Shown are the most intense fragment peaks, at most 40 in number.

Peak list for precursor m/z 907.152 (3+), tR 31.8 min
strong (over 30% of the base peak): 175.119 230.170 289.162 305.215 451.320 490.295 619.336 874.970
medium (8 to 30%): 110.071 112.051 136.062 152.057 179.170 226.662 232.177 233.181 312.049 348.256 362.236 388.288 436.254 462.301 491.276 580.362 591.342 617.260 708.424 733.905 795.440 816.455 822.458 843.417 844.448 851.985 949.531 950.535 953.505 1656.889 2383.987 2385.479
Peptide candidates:
1) [TMTpro]-GQEPQM[Oxidation]K[TMTpro]ETIMNQEK[TMTpro] | highly likely
Modified residues: a TMTpro tag on the N-terminus, oxidation on M6, a TMTpro tag on K7 and a TMTpro tag on K15 | Molecular formula: C97[13C]21H198N24[15N]6O37S2 | Calculated monoisotopic mass: 2718.4502 Da | Bonds covered: 9 of 14 | Source protein: Transcription factor BTF3 (BTF3, P20290) | Position in protein: 40-54 | Species: Homo sapiens | Stretches of unproven order: P4-Q5, M6-I10
Annotation: 619.336 [b3], 305.215 [whole tag], 451.320 [y1], 490.295 [b2], 874.970 [b10-H2O++], 953.505 [y5], 591.342 [a3], 580.362 [y2], 362.236 [b1], 822.458 [y4], 708.424 [y3], 816.455 [a5], 462.301 [a2], 844.448 [b5]

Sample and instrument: Source organism: Homo sapiens. Cleaved with trypsin. Spectra were recorded on Orbitrap Exploris 480 using HCD fragmentation.